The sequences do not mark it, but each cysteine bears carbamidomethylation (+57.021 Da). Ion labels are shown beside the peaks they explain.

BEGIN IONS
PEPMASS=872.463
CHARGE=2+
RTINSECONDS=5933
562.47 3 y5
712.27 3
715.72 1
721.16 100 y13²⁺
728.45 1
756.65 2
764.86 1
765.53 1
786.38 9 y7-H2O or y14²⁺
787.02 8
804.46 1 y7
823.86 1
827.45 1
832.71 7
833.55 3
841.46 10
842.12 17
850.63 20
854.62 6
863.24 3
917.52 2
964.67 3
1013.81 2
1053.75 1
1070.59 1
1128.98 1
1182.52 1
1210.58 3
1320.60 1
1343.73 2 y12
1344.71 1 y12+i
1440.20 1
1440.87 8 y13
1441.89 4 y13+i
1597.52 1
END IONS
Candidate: TAMPPTEVLLESIQSK (confidence 0.99)
PTMs: none | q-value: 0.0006 | Protein's organism: Saccharomyces cerevisiae | Residues whose order the peaks leave open: T1-M3, P5-L9, L10-E11, S12-K16

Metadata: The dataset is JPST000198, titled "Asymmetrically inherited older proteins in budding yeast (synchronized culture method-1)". The sample analysed here came from Saccharomyces cerevisiae. Sample conditions: material: mother cells; treatment: alpha-factor synchronization; time: one cell cycle after G1 release; fraction: fraction 5. The peptides result from digestion with trypsin. For these measurements the instrument was LTQ Orbitrap. MS2 resolution: low (0.5 m/z tolerance).